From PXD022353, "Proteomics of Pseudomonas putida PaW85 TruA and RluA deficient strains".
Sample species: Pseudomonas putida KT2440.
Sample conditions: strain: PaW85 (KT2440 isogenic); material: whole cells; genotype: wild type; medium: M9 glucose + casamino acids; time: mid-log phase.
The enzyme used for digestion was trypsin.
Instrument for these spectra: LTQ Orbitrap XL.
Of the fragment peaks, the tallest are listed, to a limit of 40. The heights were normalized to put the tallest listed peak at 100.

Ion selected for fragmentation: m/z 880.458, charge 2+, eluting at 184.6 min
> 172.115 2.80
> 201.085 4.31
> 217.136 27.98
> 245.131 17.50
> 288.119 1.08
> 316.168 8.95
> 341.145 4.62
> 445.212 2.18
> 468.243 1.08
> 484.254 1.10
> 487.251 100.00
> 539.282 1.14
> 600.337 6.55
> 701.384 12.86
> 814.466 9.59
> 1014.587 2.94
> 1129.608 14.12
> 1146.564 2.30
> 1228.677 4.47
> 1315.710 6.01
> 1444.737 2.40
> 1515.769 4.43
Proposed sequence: MLAESVDSLITIPNEK (confidence 99%)
Explained intensity: 95%
Bonds covered: 10 of 15
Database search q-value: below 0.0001
Protein match: Cell division protein FtsZ (ftsZ, Q59692)
Location: 153-168
Taxon: Pseudomonas putida
Measured neutral mass: 1758.901 Da
Order not shown by the fragments: M1-L2, S8-L9, P13-K16
Peak annotations: 487.251 = y4; 217.136 = a2; 245.131 = b2; 1129.608 = y10; 701.384 = y6; 814.466 = y7; 316.168 = b3; 600.337 = y5; 1315.710 = y12; 341.145 = int(PNE); 1228.677 = y11; 201.085 = int(AE); 1014.587 = y9; 1444.737 = y13; 445.212 = b4; 288.119 = int(AES)